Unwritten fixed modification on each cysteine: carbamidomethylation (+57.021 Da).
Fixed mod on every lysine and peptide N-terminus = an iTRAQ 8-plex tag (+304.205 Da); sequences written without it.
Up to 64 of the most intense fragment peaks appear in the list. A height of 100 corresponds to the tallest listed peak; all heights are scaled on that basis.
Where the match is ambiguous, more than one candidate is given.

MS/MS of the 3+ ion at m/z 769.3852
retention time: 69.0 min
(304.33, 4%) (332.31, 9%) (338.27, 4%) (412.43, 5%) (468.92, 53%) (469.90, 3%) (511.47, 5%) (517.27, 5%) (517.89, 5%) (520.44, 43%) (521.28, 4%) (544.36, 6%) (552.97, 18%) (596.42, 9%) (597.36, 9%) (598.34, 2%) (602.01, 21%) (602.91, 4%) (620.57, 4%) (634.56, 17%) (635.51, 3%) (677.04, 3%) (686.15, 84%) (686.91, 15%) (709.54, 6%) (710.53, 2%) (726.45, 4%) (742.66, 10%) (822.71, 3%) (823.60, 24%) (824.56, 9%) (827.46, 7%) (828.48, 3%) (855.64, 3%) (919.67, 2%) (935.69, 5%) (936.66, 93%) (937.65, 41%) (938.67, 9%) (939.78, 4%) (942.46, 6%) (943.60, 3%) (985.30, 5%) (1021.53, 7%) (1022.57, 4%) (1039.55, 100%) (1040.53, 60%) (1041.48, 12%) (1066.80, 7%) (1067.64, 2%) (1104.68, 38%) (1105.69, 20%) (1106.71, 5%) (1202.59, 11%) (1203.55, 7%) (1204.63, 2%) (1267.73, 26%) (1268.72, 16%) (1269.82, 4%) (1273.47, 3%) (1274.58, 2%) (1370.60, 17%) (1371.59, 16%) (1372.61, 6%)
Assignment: YQLNLPAYPDTECVYR (firm)
Calculated mass: 2305.1356 Da
Error: -0.8 ppm
Matched intensity: 86%
Cleavages seen: 13 of 15
Order not shown by the fragments: Y1-Q2, P6-A7
Fragment assignments: 1039.55: y8, 936.66: b5, 686.15: y11++, 1040.53: y8 isotope, 468.92: b5++, 520.44: y8++, 937.65: b5 isotope, 1104.68: b7, 1267.73: b8, 823.60: b4, 602.01: y9++, 1105.69: b7 isotope, 552.97: b7++, 1370.60: y11, 634.56: b8++, 1371.59: y11 isotope, 1268.72: b8 isotope, 1202.59: y9, 742.66: y12++, 824.56: b4 isotope, 596.42: b2, 597.36: y4, 1203.55: y9 isotope, 1021.53: y8-H2O, 1066.80: b15++, 827.46: y6, 942.46: y7, 709.54: b3, 985.30: b14++, 935.69: b13++, 338.27: y2, 1022.57: y8-H2O isotope, 726.45: y5, 943.60: y7 isotope, 855.64: b12++, 828.48: y6 isotope, 598.34: y4 isotope, 710.53: b3 isotope, 919.67: b5-NH3

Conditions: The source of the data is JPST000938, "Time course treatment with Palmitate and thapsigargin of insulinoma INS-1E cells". Organism of origin: Rattus rattus. Experimental condition: material: INS-1E insulinoma cells; strain: INS-1E. Digestion protease: trypsin. MS instrument: LTQ Orbitrap Velos | fragmentation: CID. The fragment scans are low resolution (about ±0.5 m/z).